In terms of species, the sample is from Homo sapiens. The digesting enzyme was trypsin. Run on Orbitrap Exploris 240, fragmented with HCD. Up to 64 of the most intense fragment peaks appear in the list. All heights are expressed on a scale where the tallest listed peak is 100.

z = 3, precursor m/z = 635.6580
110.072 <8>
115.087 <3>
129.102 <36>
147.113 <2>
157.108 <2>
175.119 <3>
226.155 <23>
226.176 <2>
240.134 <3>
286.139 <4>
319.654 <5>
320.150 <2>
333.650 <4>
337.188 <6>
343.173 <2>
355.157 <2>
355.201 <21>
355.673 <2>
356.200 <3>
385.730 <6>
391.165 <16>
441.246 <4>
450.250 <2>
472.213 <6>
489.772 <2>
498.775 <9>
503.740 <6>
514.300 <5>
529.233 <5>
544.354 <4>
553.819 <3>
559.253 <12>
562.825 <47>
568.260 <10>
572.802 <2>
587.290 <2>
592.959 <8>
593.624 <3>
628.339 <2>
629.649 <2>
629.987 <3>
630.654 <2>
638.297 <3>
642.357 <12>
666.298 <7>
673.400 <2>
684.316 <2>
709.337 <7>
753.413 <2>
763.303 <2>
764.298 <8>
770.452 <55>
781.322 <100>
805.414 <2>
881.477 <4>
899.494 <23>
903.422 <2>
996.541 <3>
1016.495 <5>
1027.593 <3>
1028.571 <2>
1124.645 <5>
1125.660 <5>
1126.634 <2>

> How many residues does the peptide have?
Residues: 16.

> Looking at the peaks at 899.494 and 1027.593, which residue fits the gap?
The gap comes to 128.099. The residue that fits is lysine (K), residue mass 128.095.

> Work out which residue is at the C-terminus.
It is lysine (K).

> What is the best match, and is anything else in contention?
RGEEGHDPKEPEQLRK
Est. probability: 0.99

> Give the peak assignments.
  110.072 Imm-H
  129.102 y1-H2O
  147.113 y1
  226.155 internal PK
  333.650 b6++
  343.173 b3
  385.730 y6++
  391.165 b7++
  441.246 y7-H2O++
  450.250 y7++
  472.213 b4
  503.740 b9++
  514.300 y8++
  529.233 b5
  544.354 y4
  553.819 y9-H2O++
  559.253 b10-H2O++
  562.825 y9++
  568.260 b10++
  629.649 prec-H2O+++
  629.987 prec-NH3+++
  638.297 a6
  666.298 b6
  673.400 y5
  763.303 b7-H2O
  764.298 b7-NH3
  770.452 y6
  781.322 b7
  881.477 y7-H2O
  899.494 y7
  1027.593 y8
  1124.645 y9